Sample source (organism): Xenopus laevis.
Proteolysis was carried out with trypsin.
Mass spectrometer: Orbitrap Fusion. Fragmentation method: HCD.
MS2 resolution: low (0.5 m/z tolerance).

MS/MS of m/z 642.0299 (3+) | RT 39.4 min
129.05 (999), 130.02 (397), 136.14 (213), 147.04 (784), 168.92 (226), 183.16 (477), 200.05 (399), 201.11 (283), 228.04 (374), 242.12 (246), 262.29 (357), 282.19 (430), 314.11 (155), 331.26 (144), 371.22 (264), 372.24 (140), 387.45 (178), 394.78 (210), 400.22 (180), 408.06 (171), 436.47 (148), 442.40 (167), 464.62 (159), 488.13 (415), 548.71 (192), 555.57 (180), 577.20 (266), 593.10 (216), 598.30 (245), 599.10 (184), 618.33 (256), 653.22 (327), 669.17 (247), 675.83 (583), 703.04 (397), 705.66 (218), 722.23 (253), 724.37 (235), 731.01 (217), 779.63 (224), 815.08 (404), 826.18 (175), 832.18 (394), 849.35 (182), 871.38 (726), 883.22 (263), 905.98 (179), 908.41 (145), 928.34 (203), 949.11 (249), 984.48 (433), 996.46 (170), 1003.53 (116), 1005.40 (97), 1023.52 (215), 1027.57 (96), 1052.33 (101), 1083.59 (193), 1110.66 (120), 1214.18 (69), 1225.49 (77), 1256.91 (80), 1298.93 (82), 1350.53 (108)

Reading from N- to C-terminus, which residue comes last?
Lysine, i.e. K.

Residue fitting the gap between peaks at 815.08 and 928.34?
They sit 113.26 apart, and that matches leucine or isoleucine (L/I) (residue mass 113.08).

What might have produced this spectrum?
* LGDIQKEVLIAKQPEDK (very strong)

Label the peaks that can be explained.
129.05 y1-H2O+ | 147.04 y1+ | 488.13 y4+ | 815.08 y7+ | 832.18 b15++ | 262.29 y2+ | 371.22 a4+ | 883.22 b8+ | 598.30 y5-H2O+ or y16-H2O+++ | 928.34 y8+ | 555.57 b10++ | 905.98 y16++ | 408.06 y7++ | 996.46 b9+ | 442.40 b8++ | 464.62 y8++

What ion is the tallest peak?
Ion: y1-H2O+. m/z: 129.05. Corresponds to the last residue (K), charge 1+ after loss of water.

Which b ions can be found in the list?
b8, b9, b10 and b15.

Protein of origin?
Reticulon (rtn4.S, Q6JRV1), residues 765 to 781; it is shared, with other genes numbering 2.

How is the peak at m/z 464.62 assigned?
The peak at m/z 464.62 belongs to y8++, i.e. the last 8 residues (IAKQPEDK), charge 2+.